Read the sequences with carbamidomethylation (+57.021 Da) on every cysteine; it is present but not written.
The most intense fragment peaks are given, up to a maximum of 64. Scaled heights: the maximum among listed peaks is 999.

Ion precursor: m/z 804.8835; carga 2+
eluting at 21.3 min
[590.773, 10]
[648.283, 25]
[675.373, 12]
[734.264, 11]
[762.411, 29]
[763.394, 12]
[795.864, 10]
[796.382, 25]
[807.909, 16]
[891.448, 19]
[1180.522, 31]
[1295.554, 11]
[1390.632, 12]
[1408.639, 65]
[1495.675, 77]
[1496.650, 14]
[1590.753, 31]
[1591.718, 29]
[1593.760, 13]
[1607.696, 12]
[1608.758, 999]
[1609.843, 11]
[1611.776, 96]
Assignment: ISLN(deam)CEESASNKQK (prob. 0.99)
Modifications: deamidation on N4
Molecular formula: C64H109N19O27S
Precursor mass error: +3.9 ppm
Bond coverage: 7 of 13
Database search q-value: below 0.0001
Residues whose order the peaks leave open: C5-E6, A9-K14
Matched peaks:
590.77,y10^2+
648.28,y11^2+
675.37,y6
762.41,y7
795.86,p-H2O^2+
796.38,p-NH3^2+
891.45,y8
1180.52,y10
1295.55,y11
1390.63,y12-H2O
1408.64,y12
1495.68,y13
1608.76,p

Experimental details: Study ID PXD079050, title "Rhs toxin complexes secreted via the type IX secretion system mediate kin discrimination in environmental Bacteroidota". Organism: Chryseobacterium nematophagum. The sample: material: culture supernatant (secreted proteins); genotype: wild type; time: overnight culture; extract: TCA precipitation. The peptides result from digestion with trypsin. The instrument was timsTOF HT.